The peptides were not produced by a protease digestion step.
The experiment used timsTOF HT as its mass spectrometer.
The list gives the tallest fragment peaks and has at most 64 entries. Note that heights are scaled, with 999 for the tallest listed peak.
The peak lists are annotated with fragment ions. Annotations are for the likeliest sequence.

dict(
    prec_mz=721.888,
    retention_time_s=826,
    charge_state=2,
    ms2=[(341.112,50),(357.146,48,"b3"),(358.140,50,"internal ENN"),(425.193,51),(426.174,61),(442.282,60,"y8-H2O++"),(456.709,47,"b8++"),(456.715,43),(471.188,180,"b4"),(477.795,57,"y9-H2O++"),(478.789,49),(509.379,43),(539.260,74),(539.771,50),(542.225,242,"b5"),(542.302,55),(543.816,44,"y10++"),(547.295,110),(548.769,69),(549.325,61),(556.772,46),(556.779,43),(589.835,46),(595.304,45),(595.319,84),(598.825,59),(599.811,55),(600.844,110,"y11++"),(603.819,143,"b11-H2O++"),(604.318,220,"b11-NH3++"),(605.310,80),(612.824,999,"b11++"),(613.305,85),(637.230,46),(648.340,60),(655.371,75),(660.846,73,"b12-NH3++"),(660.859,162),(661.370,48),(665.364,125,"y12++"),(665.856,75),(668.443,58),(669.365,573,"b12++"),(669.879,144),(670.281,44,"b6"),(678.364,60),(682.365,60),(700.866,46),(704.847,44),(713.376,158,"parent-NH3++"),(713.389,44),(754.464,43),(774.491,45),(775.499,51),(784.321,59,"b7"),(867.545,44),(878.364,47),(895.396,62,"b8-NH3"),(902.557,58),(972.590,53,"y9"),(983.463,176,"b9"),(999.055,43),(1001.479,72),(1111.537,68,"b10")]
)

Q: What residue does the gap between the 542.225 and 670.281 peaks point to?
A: Peak-to-peak difference 128.056; matches glutamine (Q), residue mass 128.059.

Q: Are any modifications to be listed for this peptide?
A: Yes, specifically acetylation on the N-terminus.

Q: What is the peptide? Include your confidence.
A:
#1 [Acetyl]-AENNAQNKAKLIS, high, 99%

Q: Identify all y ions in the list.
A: y9, y10, y11 and y12.